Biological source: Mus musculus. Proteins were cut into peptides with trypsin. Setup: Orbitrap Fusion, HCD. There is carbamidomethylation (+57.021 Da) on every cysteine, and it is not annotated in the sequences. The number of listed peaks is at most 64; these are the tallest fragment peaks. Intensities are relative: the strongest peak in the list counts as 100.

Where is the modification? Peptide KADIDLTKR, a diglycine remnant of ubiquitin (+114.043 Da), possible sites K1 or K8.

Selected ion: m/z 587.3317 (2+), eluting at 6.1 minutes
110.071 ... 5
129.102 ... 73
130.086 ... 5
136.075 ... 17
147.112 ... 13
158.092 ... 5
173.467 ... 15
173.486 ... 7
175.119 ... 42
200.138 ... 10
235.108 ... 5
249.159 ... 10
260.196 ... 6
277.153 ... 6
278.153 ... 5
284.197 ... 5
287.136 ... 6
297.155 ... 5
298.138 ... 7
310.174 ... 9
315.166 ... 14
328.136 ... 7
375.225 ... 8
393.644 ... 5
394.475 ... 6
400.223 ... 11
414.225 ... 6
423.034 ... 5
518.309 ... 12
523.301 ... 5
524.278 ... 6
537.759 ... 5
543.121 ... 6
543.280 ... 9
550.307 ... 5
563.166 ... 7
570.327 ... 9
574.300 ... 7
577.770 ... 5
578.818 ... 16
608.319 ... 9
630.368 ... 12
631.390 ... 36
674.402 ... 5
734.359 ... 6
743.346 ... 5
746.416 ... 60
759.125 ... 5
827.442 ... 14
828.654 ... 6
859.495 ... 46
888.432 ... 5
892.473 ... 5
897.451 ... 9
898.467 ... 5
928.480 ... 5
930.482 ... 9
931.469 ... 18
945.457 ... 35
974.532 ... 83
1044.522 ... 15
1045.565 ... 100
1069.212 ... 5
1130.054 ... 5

Supporting ion data: y5 at 746.416, y7 at 974.532 and y8 at 1045.565. Fit: K8, not K1. It sits on K8: KADIDLTK[GG]R.

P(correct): 99%
Fragment annotation:
  158.09 y1-17
  175.12 y1
  200.14 b2
  297.16 b3-18
  298.14 b3-17
  315.17 b3
  400.22 y2-17
  518.31 y3
  543.28 b5
  578.82 prec-17(2+)
  631.39 y4
  746.42 y5
  859.50 y6
  974.53 y7
  1045.57 y8